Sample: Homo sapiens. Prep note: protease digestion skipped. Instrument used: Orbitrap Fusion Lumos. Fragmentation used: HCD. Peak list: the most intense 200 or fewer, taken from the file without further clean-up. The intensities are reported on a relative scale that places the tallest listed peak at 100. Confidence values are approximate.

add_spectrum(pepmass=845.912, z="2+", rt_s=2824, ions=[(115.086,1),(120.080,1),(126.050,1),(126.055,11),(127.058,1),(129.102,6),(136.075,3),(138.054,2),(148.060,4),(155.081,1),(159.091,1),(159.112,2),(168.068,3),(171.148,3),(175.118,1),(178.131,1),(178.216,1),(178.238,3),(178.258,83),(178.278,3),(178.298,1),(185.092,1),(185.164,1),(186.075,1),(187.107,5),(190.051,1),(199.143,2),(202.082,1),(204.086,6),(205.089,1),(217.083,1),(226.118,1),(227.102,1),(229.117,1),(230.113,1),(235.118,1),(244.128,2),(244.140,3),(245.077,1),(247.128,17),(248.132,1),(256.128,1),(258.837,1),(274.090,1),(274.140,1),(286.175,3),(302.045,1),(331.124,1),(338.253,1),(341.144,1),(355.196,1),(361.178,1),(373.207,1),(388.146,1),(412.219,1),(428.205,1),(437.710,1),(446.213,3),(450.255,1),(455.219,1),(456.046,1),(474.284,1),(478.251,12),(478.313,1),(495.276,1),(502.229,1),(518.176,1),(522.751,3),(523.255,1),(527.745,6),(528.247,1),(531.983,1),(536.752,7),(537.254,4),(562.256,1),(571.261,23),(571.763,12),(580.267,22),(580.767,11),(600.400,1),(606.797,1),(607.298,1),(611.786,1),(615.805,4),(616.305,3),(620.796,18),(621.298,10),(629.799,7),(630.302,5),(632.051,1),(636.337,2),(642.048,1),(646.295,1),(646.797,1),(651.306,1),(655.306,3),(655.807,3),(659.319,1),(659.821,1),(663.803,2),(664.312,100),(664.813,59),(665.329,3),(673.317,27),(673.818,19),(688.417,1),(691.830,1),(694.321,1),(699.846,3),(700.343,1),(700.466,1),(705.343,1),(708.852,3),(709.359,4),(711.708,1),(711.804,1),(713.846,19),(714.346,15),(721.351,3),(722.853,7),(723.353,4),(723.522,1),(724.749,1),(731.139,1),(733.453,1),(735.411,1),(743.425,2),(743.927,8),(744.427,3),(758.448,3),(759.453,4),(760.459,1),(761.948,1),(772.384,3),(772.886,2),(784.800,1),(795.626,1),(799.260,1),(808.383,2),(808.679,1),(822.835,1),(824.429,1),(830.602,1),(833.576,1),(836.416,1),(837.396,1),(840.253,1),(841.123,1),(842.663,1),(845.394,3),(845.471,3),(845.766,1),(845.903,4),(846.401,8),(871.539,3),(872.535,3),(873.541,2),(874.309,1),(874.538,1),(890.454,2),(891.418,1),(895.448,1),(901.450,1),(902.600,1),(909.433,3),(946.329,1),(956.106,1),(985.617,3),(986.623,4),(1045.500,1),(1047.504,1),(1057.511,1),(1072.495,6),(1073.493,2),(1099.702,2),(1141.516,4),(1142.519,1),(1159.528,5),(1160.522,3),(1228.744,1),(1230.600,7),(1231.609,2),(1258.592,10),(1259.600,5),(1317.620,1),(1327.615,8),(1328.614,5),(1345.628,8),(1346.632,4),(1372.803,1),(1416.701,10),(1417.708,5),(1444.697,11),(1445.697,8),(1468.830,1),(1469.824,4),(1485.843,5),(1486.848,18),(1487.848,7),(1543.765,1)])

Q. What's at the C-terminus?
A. Glutamate, symbol E.

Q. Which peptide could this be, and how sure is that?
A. RSPHWGSTYSVSVVE (very high, 99%)

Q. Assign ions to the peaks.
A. imm(Y) at 136.08; y1 at 148.06; imm(W) at 159.09; int SV-CO at 159.11; int VV-CO at 171.15; int SP at 185.09; int SV at 187.11; int VV at 199.14; y2-H2O at 229.12; int PH at 235.12; b2 at 244.14; y2 at 247.13; y2 isotope at 248.13; int SVS-H2O at 256.13; int SVS at 274.14; int VSV at 286.18; int SVSV at 373.21; b8-H2O^2+ at 446.21; a4 at 450.26; b8^2+ at 455.22; b4 at 478.25; b9-H2O^2+ at 527.75; b9-H2O^2+ isotope at 528.25; b9^2+ at 536.75; b9^2+ isotope at 537.25; b10-H2O^2+ at 571.26; b10-H2O^2+ isotope at 571.76; b10^2+ at 580.27; b10^2+ isotope at 580.77; b11-H2O^2+ at 620.80; b11-H2O^2+ isotope at 621.30; b11^2+ at 629.80; b11^2+ isotope at 630.30; b12-H2O^2+ at 664.31; b12-H2O^2+ isotope at 664.81; b12^2+ at 673.32; b12^2+ isotope at 673.82; b13-H2O^2+ at 713.85; b13-H2O^2+ isotope at 714.35; b6 at 721.35; b13^2+ at 722.85; b13^2+ isotope at 723.35; b14^2+ at 772.38; b14^2+ isotope at 772.89; b7 at 808.38; prec-NH3^2+ at 837.40; b8-H2O at 891.42; b8 at 909.43; b9 at 1072.50; b9 isotope at 1073.49; b10-H2O at 1141.52; b10-H2O isotope at 1142.52; b10 at 1159.53; b10 isotope at 1160.52; a11 at 1230.60; a11 isotope at 1231.61; b11 at 1258.59; b11 isotope at 1259.60; b12-H2O at 1327.62; b12-H2O isotope at 1328.61; b12 at 1345.63; b12 isotope at 1346.63; a13 at 1416.70; a13 isotope at 1417.71; b13 at 1444.70; b13 isotope at 1445.70; b14 at 1543.77